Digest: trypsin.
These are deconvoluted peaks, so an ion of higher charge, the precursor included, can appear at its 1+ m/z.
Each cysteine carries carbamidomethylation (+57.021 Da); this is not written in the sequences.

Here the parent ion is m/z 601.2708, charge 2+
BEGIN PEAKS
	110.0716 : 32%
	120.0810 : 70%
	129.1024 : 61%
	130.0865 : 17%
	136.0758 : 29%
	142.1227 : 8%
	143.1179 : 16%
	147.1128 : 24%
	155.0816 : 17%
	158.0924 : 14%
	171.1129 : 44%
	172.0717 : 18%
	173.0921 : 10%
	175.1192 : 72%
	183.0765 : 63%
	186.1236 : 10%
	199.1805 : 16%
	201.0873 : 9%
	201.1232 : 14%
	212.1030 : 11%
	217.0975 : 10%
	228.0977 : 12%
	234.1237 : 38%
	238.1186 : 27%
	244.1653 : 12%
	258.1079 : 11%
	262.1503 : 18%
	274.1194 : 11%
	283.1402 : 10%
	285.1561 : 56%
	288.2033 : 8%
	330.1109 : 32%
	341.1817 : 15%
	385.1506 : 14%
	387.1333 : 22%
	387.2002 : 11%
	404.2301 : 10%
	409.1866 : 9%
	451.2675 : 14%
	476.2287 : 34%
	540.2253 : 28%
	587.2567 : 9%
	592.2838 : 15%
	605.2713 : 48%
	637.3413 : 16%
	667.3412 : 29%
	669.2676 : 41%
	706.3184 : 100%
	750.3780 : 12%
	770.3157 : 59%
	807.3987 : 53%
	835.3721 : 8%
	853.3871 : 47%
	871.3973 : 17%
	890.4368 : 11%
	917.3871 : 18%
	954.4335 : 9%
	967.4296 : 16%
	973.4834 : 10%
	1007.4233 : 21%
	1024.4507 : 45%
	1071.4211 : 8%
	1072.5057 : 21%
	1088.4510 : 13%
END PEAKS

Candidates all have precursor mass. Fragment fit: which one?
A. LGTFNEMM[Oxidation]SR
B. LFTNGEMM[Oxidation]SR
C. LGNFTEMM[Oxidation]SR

C; LGNFTEMM[Oxidation]SR. The b and y ions that match come to 7 for A, 6 for B and 10 for C.

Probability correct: 0.90
Lower-ranked matches: LGNFTEM[Oxidation]MSR - 0.10
Fragment ions, assuming the first:
| m/z | ion |
|---|---|
| 706.3184 | y6-CH4SO |
| 175.1192 | y1 |
| 120.0810 | imm. F |
| 770.3157 | y6 |
| 285.1561 | b3 |
| 605.2713 | y5-CH4SO |
| 853.3871 | y7-CH4SO |
| 1024.4507 | y9-CH4SO |
| 171.1129 | b2 |
| 669.2676 | y5 |
| 476.2287 | y4-CH4SO |
| 540.2253 | y4 |
| 917.3871 | y7 |
| 262.1503 | y2 |
| 143.1179 | a2 |
| 967.4296 | y8-CH4SO |
| 158.0924 | y1-NH3 |
| 1088.4510 | y9 |
| 409.1866 | y3 |
| 1071.4211 | y9-NH3 |